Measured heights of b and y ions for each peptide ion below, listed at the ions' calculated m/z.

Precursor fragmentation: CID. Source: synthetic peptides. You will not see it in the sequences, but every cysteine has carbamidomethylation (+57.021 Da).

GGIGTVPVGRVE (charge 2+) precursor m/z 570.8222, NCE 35
(247.129,2.0) "y2"
(386.203,2.0) "b5"
(403.230,2.0) "y3"
(447.761,4.0) "b10^2+"
(457.259,7.0) "y9^2+"
(460.251,6.0) "y4"
(485.272,25.0) "b6"
(497.296,10.0) "b11^2+"
(513.801,3.0) "y10^2+"
(542.311,8.0) "y11^2+"
(559.320,2.0) "y5"
(656.373,100.0) "y6"
(681.393,2.0) "b8"
(738.414,1.0) "b9"
(755.441,8.0) "y7"
(856.489,3.0) "y8"
(894.516,4.0) "b10"
(913.510,3.0) "y9"
(993.584,3.0) "b11"

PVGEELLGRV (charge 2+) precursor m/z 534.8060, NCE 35
(197.128,17.0) "b2"
(254.150,4.0) "b3"
(274.187,3.0) "y2"
(331.209,27.0) "y3"
(383.193,15.0) "b4"
(444.293,21.0) "y4"
(476.267,47.0) "b9^2+"
(486.280,7.0) "y9^2+"
(512.235,15.0) "b5"
(557.377,16.0) "y5"
(625.319,10.0) "b6"
(686.420,27.0) "y6"
(738.403,11.0) "b7"
(815.462,6.0) "y7"
(872.484,100.0) "y8"
(971.552,9.0) "y9"

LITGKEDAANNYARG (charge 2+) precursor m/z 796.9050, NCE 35
(227.175,1.0) "b2"
(303.178,3.0) "y3"
(328.223,4.0) "b3"
(385.245,2.0) "b4"
(466.241,9.0) "y4"
(513.340,8.0) "b5"
(580.284,16.0) "y5"
(604.786,14.0) "y11^2+"
(633.297,29.0) "y12^2+"
(642.382,15.0) "b6"
(681.338,2.0) "b13^2+"
(683.821,100.0) "y13^2+"
(694.327,28.0) "y6"
(740.363,17.0) "y14^2+"
(757.409,30.0) "b7"
(759.389,20.0) "b14^2+"
(765.364,37.0) "y7"
(828.446,6.0) "b8"
(836.401,59.0) "y8"
(899.483,9.0) "b9"
(951.428,52.0) "y9"
(1013.526,5.0) "b10"
(1080.470,84.0) "y10"
(1127.569,5.0) "b11"
(1208.565,7.0) "y11"
(1265.587,14.0) "y12"
(1290.632,3.0) "b12"
(1361.670,2.0) "b13"
(1366.635,18.0) "y13"